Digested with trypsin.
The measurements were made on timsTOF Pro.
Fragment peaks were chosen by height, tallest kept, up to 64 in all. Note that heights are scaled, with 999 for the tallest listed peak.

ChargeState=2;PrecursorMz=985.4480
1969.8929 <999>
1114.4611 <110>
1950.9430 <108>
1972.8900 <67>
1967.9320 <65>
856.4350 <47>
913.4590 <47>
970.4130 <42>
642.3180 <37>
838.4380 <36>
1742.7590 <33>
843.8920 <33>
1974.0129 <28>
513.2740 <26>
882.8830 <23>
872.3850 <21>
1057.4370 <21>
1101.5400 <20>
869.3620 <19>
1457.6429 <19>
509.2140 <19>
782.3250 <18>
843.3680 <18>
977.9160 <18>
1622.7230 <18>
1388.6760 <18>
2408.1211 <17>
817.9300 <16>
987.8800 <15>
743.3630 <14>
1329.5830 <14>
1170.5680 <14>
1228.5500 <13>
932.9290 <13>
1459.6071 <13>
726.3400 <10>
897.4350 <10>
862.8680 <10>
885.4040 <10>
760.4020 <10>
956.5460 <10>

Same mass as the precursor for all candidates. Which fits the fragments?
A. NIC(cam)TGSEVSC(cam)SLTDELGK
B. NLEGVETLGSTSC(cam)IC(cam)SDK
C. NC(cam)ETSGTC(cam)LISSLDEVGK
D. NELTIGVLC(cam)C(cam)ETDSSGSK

B: NLEGVETLGSTSC(cam)IC(cam)SDK. Matching the b and y ions to the spectrum gives 1 for A, 13 for B, 0 for C and 0 for D.

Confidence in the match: 99%
Assigned peaks: prec at 1969.8929, y10 at 1114.4611, b8 at 856.4350, b9 at 913.4590, y8 at 970.4130, b6 at 642.3180, b8-H2O at 838.4380, y16 at 1742.7590, b5 at 513.2740, y9 at 1057.4370, b11 at 1101.5400, y7 at 869.3620, y13 at 1457.6429, y4 at 509.2140, y6 at 782.3250, b7 at 743.3630, b12-H2O at 1170.5680, b7-NH3 at 726.3400, y16-H2O++ at 862.8680